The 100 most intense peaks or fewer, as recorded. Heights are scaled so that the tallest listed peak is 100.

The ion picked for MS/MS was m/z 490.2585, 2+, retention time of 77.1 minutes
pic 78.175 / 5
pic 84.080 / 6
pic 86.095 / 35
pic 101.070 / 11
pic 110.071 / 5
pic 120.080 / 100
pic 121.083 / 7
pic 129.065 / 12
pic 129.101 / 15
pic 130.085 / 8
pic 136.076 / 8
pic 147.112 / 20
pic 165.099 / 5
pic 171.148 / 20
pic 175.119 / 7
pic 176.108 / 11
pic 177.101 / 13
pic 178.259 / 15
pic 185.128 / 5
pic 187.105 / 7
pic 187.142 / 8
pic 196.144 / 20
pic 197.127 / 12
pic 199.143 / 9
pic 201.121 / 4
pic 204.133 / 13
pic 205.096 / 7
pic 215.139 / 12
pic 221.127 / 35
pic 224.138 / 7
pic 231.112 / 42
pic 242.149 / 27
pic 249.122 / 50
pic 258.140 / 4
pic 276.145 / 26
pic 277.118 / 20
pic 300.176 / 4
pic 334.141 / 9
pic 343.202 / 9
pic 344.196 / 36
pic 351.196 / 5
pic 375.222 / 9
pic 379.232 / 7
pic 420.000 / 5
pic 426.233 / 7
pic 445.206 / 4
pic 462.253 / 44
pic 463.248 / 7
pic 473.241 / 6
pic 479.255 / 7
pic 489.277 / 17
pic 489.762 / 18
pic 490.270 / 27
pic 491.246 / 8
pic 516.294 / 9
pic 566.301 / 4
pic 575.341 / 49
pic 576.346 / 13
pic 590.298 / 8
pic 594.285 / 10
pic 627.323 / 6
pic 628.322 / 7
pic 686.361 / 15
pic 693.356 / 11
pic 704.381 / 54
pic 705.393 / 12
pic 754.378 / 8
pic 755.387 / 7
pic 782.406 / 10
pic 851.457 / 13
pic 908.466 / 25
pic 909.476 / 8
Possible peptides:
#1 AGFEISVEK, 99%
PTMs: none; Molecular formula: C44H70N10O15; Calculated monoisotopic mass: 978.5022 Da; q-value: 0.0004; Measured neutral mass: 978.502 Da
Peak identities:
ion	m/z
y1	147.112
y3	375.222
y4	462.253
y5	575.341
y6	704.381
y7	851.457
y7 2+	426.233
y8	908.466
b2	129.065
y1-H2O	129.101
y1-NH3	130.085
y2-H2O	258.140
y6-H2O	686.361
a2	101.070
internal GF-CO	177.101
internal SV	187.105
internal IS	201.121
internal GF	205.096
internal FE-CO	249.122
internal FE	277.118
internal GFE	334.141
imm(K-NH3)	84.080
imm(L/I)	86.095
imm(F)	120.080
imm(F) 13C	121.083
y5 13C	576.346
y8 13C	909.476

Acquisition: The sample: organism: Saccharomyces cerevisiae. Digestion of the proteins employed trypsin. Fragmentation was carried out by HCD.